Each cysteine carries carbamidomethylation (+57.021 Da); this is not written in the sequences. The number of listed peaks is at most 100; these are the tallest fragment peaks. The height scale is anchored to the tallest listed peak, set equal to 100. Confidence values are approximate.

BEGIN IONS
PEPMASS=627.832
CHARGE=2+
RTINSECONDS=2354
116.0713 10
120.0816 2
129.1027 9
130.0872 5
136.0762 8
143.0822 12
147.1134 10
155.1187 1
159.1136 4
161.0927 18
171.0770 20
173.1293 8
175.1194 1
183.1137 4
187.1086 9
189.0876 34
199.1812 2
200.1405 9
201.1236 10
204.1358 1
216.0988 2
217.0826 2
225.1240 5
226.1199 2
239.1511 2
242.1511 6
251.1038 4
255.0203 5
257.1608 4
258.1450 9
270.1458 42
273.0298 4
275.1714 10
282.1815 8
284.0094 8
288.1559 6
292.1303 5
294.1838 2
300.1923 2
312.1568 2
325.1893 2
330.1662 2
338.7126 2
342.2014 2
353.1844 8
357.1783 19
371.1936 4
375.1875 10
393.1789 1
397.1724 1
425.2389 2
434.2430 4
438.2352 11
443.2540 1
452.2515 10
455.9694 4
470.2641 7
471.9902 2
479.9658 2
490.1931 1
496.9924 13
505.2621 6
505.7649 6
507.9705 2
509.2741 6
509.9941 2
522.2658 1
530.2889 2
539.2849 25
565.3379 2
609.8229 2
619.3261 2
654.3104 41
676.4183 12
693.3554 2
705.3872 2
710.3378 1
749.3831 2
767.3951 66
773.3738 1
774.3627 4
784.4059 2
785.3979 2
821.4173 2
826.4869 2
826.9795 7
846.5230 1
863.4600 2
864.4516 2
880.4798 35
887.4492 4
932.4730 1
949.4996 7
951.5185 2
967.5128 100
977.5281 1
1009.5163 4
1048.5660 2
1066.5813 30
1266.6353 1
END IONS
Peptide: STVSLLDTYQK, 99%
Modifications: none; Taxon: Homo sapiens; Order not shown by the fragments: S1-T2
Ions assigned: {"147.1134": "y_1", "275.1714": "y_2", "438.2352": "y_3", "539.2849": "y_4", "654.3104": "y_5", "767.3951": "y_6", "880.4798": "y_7", "967.5128": "y_8", "1066.5813": "y_9", "189.0876": "b_2", "288.1559": "b_3", "375.1875": "b_4", "129.1027": "y_1-H2O", "130.0872": "y_1-NH3", "257.1608": "y_2-H2O", "258.1450": "y_2-NH3", "749.3831": "y_6-H2O", "863.4600": "y_7-NH3", "949.4996": "y_8-H2O", "1048.5660": "y_9-H2O", "171.0770": "b_2-H2O", "270.1458": "b_3-H2O", "357.1783": "b_4-H2O", "470.2641": "b_5-H2O", "161.0927": "a_2", "619.3261": "p-NH3²⁺", "159.1136": "internal-VS-CO", "173.1293": "internal-TV-CO", "183.1137": "internal-TV-H2O", "187.1086": "internal-VS", "201.1236": "internal-TV", "217.0826": "internal-DT", "282.1815": "internal-VSL-H2O", "292.1303": "internal-YQ", "300.1923": "internal-VSL", "312.1568": "internal-LDT-H2O", "330.1662": "internal-LDT", "342.2014": "internal-LLD", "393.1789": "internal-TYQ", "443.2540": "internal-LLDT", "136.0762": "imm Y"}

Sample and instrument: The sample originates from Homo sapiens. Digested with trypsin. Fragmentation used: HCD.